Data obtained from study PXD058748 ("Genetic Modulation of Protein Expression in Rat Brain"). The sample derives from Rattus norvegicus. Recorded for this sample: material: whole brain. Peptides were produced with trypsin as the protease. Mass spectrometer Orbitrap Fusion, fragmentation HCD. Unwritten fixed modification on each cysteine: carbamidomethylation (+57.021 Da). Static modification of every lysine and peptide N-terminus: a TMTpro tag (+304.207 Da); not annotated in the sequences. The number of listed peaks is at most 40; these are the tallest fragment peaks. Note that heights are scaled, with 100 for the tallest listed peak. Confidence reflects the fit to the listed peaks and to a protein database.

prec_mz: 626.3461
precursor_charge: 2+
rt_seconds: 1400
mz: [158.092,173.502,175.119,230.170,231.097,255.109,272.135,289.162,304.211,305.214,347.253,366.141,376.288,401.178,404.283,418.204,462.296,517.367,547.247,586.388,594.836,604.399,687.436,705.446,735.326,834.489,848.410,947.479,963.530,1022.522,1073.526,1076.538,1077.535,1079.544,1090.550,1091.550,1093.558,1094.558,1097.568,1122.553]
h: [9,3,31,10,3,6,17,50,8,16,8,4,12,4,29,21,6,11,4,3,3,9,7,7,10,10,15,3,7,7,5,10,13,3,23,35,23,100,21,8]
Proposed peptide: VLSTEENR (very strong, 99%)
Formula: C46[13C]7H91N13[15N]2O19
Explained intensity: 48%
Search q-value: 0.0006
Neutral mass: 1250.678 Da
Stretches of unproven order: none
Fragment assignments:
| m/z | ion |
|---|---|
| 175.12 | y1 |
| 289.16 | y2 |
| 418.20 | y3 |
| 547.25 | y4 |
| 735.33 | y6 |
| 848.41 | y7 |
| 404.28 | b1 |
| 517.37 | b2 |
| 604.40 | b3 |
| 705.45 | b4 |
| 834.49 | b5 |
| 963.53 | b6 |
| 158.09 | y1-NH3 |
| 272.14 | y2-NH3 |
| 401.18 | y3-NH3 |
| 586.39 | b3-H2O |
| 687.44 | b4-H2O |
| 376.29 | a1 |
| 231.10 | int(TE) |
| 305.21 | intact tag |